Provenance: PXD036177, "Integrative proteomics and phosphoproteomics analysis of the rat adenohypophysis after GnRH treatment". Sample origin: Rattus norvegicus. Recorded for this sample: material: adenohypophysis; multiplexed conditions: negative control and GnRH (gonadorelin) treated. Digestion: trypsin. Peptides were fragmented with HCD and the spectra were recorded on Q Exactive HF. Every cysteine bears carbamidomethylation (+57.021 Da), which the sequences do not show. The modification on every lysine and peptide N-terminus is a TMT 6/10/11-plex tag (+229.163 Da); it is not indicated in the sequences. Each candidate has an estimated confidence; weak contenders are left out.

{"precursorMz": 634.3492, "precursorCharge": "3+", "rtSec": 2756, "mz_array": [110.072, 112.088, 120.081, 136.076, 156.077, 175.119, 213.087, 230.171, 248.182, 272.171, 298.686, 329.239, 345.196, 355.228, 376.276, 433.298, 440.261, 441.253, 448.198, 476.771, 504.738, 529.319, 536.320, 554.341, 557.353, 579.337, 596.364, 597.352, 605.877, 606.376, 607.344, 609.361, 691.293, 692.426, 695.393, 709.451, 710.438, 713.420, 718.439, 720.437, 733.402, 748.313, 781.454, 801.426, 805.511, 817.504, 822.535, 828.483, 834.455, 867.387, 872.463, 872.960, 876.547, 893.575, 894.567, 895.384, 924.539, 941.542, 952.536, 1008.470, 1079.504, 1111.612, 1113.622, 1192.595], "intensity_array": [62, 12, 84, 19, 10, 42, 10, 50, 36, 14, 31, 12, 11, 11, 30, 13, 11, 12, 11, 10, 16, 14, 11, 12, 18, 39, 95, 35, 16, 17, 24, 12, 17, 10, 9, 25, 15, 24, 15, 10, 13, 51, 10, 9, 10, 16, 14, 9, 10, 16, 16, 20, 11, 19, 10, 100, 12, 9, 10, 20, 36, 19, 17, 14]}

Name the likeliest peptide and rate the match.
ACDDGFIALLPARPR 0.99

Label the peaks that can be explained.
175.119 (y1), 272.171 (y2), 596.364 (y5), 298.686 (y5++), 709.451 (y6), 355.228 (y6++), 822.535 (y7), 893.575 (y8), 605.877 (y11++), 691.293 (b4), 748.313 (b5), 895.384 (b6), 1008.470 (b7), 1079.504 (b8), 1192.595 (b9), 579.337 (y5-NH3), 692.426 (y6-NH3), 805.511 (y7-NH3), 876.547 (y8-NH3), 867.387 (a6), 112.088 (Imm-R-NH3), 120.081 (Imm-F), 230.171 (cleaved tag), 606.376 (y11++ 13C)

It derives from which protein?
Paternally-expressed gene 3 protein (Peg3, A0A8I5Y6D0), residues 1268 to 1282.

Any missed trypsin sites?
There are none.

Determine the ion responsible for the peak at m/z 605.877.
Assignment for m/z 605.877: y11++, i.e. the last 11 residues (GFIALLPARPR), charge 2+.